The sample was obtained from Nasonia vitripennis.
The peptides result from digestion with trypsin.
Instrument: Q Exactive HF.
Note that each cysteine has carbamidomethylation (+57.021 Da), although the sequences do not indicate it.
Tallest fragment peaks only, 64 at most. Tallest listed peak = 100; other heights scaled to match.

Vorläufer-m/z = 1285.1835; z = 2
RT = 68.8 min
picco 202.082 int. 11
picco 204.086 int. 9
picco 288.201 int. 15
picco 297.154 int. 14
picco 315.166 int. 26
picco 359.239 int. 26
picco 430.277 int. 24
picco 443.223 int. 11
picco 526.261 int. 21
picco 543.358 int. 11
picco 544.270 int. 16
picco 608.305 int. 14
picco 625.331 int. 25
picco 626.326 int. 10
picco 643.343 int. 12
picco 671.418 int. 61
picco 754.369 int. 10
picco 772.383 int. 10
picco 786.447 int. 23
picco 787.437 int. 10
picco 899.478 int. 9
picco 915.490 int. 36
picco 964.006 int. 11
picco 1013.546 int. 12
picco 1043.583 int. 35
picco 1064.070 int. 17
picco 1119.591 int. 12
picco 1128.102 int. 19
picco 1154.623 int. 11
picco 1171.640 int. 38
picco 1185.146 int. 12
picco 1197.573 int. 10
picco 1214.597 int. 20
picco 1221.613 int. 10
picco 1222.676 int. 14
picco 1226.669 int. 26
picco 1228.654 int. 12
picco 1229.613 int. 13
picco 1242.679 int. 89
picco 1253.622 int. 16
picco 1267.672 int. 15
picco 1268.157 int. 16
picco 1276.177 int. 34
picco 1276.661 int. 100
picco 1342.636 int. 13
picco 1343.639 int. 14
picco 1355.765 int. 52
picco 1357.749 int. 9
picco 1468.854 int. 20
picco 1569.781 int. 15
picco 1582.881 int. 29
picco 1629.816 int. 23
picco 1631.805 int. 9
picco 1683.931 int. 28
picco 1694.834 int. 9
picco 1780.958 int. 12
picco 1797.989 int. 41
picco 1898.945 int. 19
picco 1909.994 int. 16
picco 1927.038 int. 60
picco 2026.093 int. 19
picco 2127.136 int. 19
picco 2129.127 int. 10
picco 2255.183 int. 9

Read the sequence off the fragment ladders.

Neutral mass 2568.352 Da (precursor m/z 1285.1835, 2+).

y series, C-terminal residue first, counted from water plus a proton (19.018):
y2 288.201: +269.183 = possibly L/I + R (order not shown)
y3 359.239: +71.038 = A
y4 430.277: +71.038 = A
y5 543.358: +113.081 = L/I
y6 671.418: +128.060 = Q
y7 786.447: +115.029 = D
y8 915.490: +129.043 = E
y9 1043.583: +128.093 = K
y10 1171.640: +128.057 = Q
y11 1242.679: +71.039 = A
y12 1355.765: +113.086 = L/I
y13 1468.854: +113.089 = L/I
y14 1582.881: +114.027 = N
y15 1683.931: +101.050 = T
y16 1797.989: +114.058 = N
y17 1927.038: +129.049 = E
y18 2026.093: +99.055 = V
y19 2127.136: +101.043 = T
y20 2255.183: +128.047 = Q
Step from the final y ion to the whole peptide (MH+): 314.18 = possibly K + W (order not shown)

b-ion ladder, read starting at the N-terminus, from a single proton (1.007):
b2 202.082: +201.075 = possibly N + S (order not shown)
b3 315.166: +113.084 = L/I
b4 443.223: +128.057 = Q
b5 544.270: +101.047 = T
b6 643.343: +99.073 = V
b7 772.383: +129.040 = E
b? 1214.597: +442.214 = residues left unassigned
b? 1898.945: +684.348 = residues left unassigned

Together the steps give [gap 201.075]LQTVENTNLLAQKEDQLAA[gap 269.183], with each open stretch written as its mass. L = Leu or Ile.

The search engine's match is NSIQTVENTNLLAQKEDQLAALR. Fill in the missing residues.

The gap of 201.075 is NS, calculated 201.075.
The gap of 269.183 is LR, calculated 269.185.
Calculated mass 2568.351 Da; observed 2568.352 Da.

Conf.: firm, 99%
What each peak is:
- 1276.66: p-17^2
- 1242.68: y11
- 671.42: y6
- 1927.04: y17
- 1355.77: y12
- 1797.99: y16
- 1171.64: y10
- 915.49: y8
- 1043.58: y9
- 1276.18: p-18^2
- 1582.88: y14
- 1683.93: y15
- 315.17: b3
- 359.24: y3
- 625.33: b6-18
- 430.28: y4
- 786.45: y7
- 526.26: b5-18
- 1214.60: b11
- 1468.85: y13
- 2026.09: y18
- 1128.10: y20^2
- 1898.95: b17
- 2127.14: y19
- 1064.07: y19^2
- 1909.99: y17-17
- 544.27: b5
- 288.20: y2
- 297.15: b3-18
- 1119.59: y20-17^2
- 643.34: b6
- 1013.55: y18^2
- 1780.96: y16-17
- 543.36: y5
- 443.22: b4
- 964.01: y17^2
- 202.08: b2
- 1154.62: y10-17
- 1197.57: b11-17
- 772.38: b7
- 754.37: b7-18
- 2255.18: y20